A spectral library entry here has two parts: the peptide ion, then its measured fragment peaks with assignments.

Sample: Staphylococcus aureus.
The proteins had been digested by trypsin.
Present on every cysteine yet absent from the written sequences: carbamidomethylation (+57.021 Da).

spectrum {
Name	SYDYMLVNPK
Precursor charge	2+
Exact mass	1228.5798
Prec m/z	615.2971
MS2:
(85.011,2)
(86.097,14) = immonium L/I
(87.056,3) = immonium N
(102.056,3)
(110.071,2)
(129.102,18) = y1-H2O
(130.086,5) = y1-NH3
(136.076,20) = immonium Y
(147.113,11) = y1
(173.129,4)
(175.119,3)
(178.053,10)
(178.086,4)
(183.113,2)
(186.124,2) = VN-CO internal
(201.124,5)
(210.025,14)
(211.009,2)
(214.118,4) = VN internal
(217.135,3) = ML-CO internal
(222.922,2)
(223.108,100) = a2
(226.155,3) = y2-H2O
(228.170,3)
(234.146,4)
(244.165,21) = y2
(245.131,4) = ML internal
(249.949,4)
(251.102,20) = b2
(265.959,8)
(267.960,15)
(269.956,8)
(279.098,10) = YD internal
(295.111,4) = YM internal
(299.931,5)
(301.928,5)
(327.201,2) = LVN internal
(341.183,7) = y3-NH3
(358.209,21) = y3
(366.129,23) = b3
(402.931,6)
(403.933,8)
(404.931,9)
(405.948,6)
(406.942,7)
(410.137,12) = DYM internal
(433.244,3)
(437.905,4)
(457.278,10) = y4
(523.219,7) = DYML internal
(569.328,3)
(570.361,11) = y5
(596.955,6)
(618.862,3)
(619.235,2)
(622.297,3)
(701.399,15) = y6
(724.275,2)
(725.286,3)
(728.407,3)
(864.463,14) = y7
(882.479,9)
(883.467,4)
(979.488,25) = y8
}
Posterior probability: 0.99

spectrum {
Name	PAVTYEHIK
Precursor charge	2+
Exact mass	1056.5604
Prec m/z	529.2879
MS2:
(75.571,9)
(84.082,34) = immonium K-NH3
(86.097,71) = immonium L/I
(87.056,10)
(107.524,9)
(110.072,24) = immonium H
(112.051,13)
(112.087,10)
(116.212,9)
(117.103,11)
(120.081,12)
(121.336,10)
(129.103,63) = y1-H2O
(130.087,10) = y1-NH3
(136.076,18) = immonium Y
(141.102,55) = a2
(147.113,24) = y1
(160.044,11)
(166.384,10)
(169.098,77) = b2
(173.129,17)
(175.120,40)
(185.166,19)
(213.161,10)
(215.139,12)
(222.385,11)
(228.136,11)
(237.124,27)
(249.989,32)
(260.198,13) = y2
(268.000,34)
(268.167,14) = b3
(271.178,14)
(289.113,10)
(310.540,11)
(338.982,23)
(340.997,12)
(360.200,32)
(373.763,11)
(373.984,23)
(391.648,27)
(394.084,11)
(397.257,13) = y3
(463.335,10)
(464.996,15)
(475.695,40)
(483.007,100)
(496.761,13)
(511.336,39)
(512.322,22)
(526.305,12) = y4
(602.291,13)
(614.295,11)
(728.523,11)
(790.424,20) = y6
(850.567,13)
(889.470,32) = y7
(960.507,19) = y8
}
Posterior probability: 0.99

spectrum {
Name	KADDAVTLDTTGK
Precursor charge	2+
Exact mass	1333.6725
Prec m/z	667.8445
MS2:
(101.107,7) = a1
(107.758,6)
(112.051,18)
(129.102,100) = y1-H2O
(130.087,8) = y1-NH3
(136.062,37)
(143.616,7)
(147.113,27) = y1
(152.057,11)
(155.118,7)
(160.043,21)
(161.026,7)
(176.020,9)
(178.053,15)
(200.139,13) = b2
(204.134,30) = y2
(204.877,7)
(210.025,10)
(221.757,11)
(239.095,11)
(244.165,12)
(251.051,15)
(252.037,10)
(305.182,18) = y3
(312.048,7)
(315.165,10) = b3
(341.014,7)
(355.073,9)
(356.068,9)
(359.027,38)
(360.029,41)
(406.228,24) = y4
(410.008,8)
(429.088,7)
(430.192,14) = b4
(436.758,7)
(521.258,13) = y5
(600.297,18) = b6
(658.841,15) = parent-H2O++
(659.333,17) = parent-NH3++
(687.380,7)
(699.380,7)
(701.348,10) = b7
(735.394,33) = y7
(834.450,22) = y8
(873.455,28)
(905.487,23) = y9
(929.450,14) = b9
(1057.522,13)
(1092.312,7)
(1135.544,28) = y11
(1206.590,37) = y12
}
Posterior probability: 0.99